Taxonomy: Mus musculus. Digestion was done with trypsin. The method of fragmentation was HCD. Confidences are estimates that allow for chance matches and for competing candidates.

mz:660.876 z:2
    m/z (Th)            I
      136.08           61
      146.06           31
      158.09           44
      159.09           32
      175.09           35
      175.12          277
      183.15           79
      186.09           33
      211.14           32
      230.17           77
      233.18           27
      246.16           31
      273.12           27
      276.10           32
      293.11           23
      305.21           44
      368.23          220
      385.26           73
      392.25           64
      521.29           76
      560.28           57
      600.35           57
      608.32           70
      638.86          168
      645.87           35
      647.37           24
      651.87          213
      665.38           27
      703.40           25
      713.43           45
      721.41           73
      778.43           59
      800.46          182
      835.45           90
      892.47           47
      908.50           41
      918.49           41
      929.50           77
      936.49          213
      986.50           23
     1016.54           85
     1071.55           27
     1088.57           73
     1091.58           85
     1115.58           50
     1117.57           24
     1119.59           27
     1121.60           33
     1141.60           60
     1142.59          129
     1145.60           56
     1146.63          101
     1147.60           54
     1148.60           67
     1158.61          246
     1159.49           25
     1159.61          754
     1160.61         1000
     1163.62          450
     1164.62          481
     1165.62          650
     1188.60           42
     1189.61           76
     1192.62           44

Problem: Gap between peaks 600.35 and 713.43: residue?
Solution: With a residue mass of 113.08, leucine or isoleucine (L/I) matches the gap of 113.08.

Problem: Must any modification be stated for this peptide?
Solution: Yes, this peptide carries a TMTpro tag on the N-terminus.

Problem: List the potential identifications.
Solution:
1. (tmtpro)-SESIGGTPIR (confidence 0.99)

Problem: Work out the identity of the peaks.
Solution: 175.12: y1 | 368.23: y3-NH3 | 651.87: precursor-H2O^2+ | 936.49: b7 | 800.46: y8 | 1146.63: b9 | 835.45: b6 | 929.50: y9 | 521.29: b2 | 721.41: b4 | 385.26: y3 | 608.32: b3 | 392.25: b1 | 778.43: b5 | 600.35: y6 | 713.43: y7 | 158.09: y1-NH3 | 305.21: tag ion | 908.50: a7 | 918.49: b7-H2O | 703.40: b4-H2O

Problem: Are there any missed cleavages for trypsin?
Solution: None were missed.

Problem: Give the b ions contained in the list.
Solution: b1, b2, b3, b4, b5, b6, b7 and b9.